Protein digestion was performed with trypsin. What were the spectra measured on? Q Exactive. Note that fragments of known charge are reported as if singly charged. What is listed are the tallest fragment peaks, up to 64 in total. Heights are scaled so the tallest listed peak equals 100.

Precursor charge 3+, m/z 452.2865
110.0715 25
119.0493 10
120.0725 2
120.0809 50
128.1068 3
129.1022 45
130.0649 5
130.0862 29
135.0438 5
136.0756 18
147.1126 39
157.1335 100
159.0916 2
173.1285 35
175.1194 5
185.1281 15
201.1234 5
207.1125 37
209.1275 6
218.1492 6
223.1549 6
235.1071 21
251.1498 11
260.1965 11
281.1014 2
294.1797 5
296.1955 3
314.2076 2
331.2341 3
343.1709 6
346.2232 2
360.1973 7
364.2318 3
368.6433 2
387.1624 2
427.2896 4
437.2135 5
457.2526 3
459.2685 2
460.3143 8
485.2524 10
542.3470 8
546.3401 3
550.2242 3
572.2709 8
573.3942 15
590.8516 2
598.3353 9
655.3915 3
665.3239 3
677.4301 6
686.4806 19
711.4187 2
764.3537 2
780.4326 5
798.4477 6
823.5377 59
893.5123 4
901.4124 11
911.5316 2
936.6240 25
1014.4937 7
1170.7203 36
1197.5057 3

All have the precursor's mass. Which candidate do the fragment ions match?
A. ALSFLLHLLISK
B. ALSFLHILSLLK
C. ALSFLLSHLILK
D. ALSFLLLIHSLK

The peptide is ALSFLHILSLLK (B).

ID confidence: 99%
Fragment matches:
mz,ion
157.1335,a2
823.5377,y7
120.0809,F immonium
129.1022,y1-H2O
147.1126,y1
207.1125,internal SF-CO
1170.7203,y10
173.1285,internal LS-CO
130.0862,y1-NH3
110.0715,H immonium
936.6240,y8
235.1071,internal SF
686.4806,y6
185.1281,b2
573.3942,y5
260.1965,y2
251.1498,internal LH
485.2524,internal SFLH
460.3143,y4
542.3470,y9 2+
223.1549,internal LH-CO
201.1234,internal LS
427.2896,internal ILSL
296.1955,internal ILS-H2O
364.2318,internal LHI
314.2076,internal ILS